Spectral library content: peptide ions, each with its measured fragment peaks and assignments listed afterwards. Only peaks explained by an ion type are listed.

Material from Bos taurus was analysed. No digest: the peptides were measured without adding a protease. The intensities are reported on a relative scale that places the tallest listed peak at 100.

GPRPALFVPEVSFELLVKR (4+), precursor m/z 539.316
120.080 = 9% "Imm-F"
141.102 = 2% "internal-PA-CO"
169.096 = 2% "internal-PA"
175.118 = 2% "y1"
199.107 = 4% "internal-PE-CO"
227.102 = 9% "internal-PE"
303.212 = 2% "y2"
326.169 = 4% "internal-VPE"
402.280 = 2% "y3"
515.367 = 3% "y4"
564.358 = 2% "a6"
592.355 = 10% "b6"
628.448 = 4% "y5"
689.313 = 3% "internal-PEVSFE"
711.424 = 10% "a7"
739.422 = 43% "b7"
757.493 = 3% "y6"
810.498 = 7% "a8"
838.489 = 17% "b8"
904.562 = 5% "y7"
991.590 = 18% "y8"
1090.654 = 22% "y9"
1219.699 = 11% "y10"
1316.752 = 100% "y11"
Reliability: confident

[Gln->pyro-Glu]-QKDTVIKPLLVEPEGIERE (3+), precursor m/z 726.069
227.102 = 2% "internal-EP"
240.133 = 4% "b2"
355.160 = 3% "b3"
433.203 = 3% "y3"
452.322 = 4% "internal-IKPL"
456.207 = 2% "b4"
537.265 = 2% "b5-H2O"
552.339 = 1% "internal-PLLVE"
555.275 = 5% "b5"
603.308 = 8% "y5"
640.367 = 2% "a6"
650.350 = 2% "b6-H2O"
668.359 = 11% "b6"
732.352 = 5% "y6"
796.456 = 2% "b7"
811.462 = 3% "y14²⁺"
829.403 = 100% "y7"
940.433 = 3% "y8-H2O"
958.443 = 15% "y8"
1006.590 = 3% "b9"
1057.511 = 8% "y9"
1091.680 = 5% "a10"
1119.674 = 11% "b10"
1170.594 = 2% "y10"
1190.751 = 5% "a11"
1218.741 = 11% "b11"
1319.793 = 5% "a12"
1347.781 = 23% "b12"
1380.728 = 7% "y12"
1508.824 = 5% "y13"
1720.981 = 3% "y15"
1822.028 = 2% "y16"
1937.054 = 5% "y17"
Reliability: confident

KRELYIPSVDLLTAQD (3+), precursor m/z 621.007
101.071 = 5% "Imm-Q"
134.044 = 7% "y1"
136.075 = 5% "Imm-Y"
173.092 = 6% "internal-TA"
200.102 = 8% "internal-AQ"
244.092 = 15% "y2-H2O"
245.076 = 16% "y2-NH3"
262.102 = 12% "y2"
316.113 = 7% "y3-NH3"
399.186 = 16% "internal-PSVD"
512.271 = 7% "internal-PSVDL"
625.353 = 7% "internal-PSVDLL"
690.389 = 12% "b5"
775.480 = 22% "a6"
803.475 = 43% "b6"
1086.624 = 5% "b9"
1201.651 = 88% "b10"
1286.742 = 14% "a11"
1296.724 = 4% "b11-H2O"
1314.739 = 100% "b11"
1399.835 = 9% "a12"
1427.820 = 39% "b12"
1500.868 = 3% "a13"
1510.856 = 65% "b13-H2O"
1528.869 = 33% "b13"
1581.893 = 13% "b14-H2O"
1599.906 = 15% "b14"
Reliability: confident